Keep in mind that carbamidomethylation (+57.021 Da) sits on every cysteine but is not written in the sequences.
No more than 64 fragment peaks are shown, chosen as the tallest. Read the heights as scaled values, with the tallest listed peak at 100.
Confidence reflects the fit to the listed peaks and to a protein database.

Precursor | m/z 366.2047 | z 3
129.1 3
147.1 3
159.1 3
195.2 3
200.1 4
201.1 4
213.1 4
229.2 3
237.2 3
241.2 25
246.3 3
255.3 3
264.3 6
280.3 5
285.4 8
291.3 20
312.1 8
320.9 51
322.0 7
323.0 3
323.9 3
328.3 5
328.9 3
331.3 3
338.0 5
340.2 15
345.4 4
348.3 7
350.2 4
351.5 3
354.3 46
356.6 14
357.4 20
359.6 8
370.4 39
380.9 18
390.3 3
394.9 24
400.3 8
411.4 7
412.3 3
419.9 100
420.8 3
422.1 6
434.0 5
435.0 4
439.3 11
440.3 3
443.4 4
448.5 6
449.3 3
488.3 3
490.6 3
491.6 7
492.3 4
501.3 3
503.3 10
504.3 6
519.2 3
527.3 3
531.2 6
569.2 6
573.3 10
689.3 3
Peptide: EEVVHLVGSK (0.99)
Mods: none
Error: -0.1 ppm
Intensity explained: 56%
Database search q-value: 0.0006
Protein: HRAS-like suppressor (CGI_10005487, K1PHS2)
Protein's organism: Magallana gigas
Precursor neutral mass: 1095.592 Da
Order taken from the database: G8-S9
Fragment assignments: 147.1 = y1 | 291.3 = y3 | 390.3 = y4 | 503.3 = y5 | 320.9 = y6++ | 370.4 = y7++ | 419.9 = y8++ | 354.3 = b6++ | 241.2 = b2-H2O | 340.2 = b3-H2O | 439.3 = b4-H2O | 394.9 = b7-H2O++ | 440.3 = b4-H2O iso1

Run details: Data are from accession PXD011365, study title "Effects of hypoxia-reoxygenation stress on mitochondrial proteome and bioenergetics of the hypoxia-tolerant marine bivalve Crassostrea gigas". Sample from Magallana gigas. Experimental condition: material: gill mitochondria; extract: phosphoprotein-enriched mitochondrial proteins. Proteins were digested with trypsin. Low-resolution MS/MS; allow 0.5 m/z on fragment masses.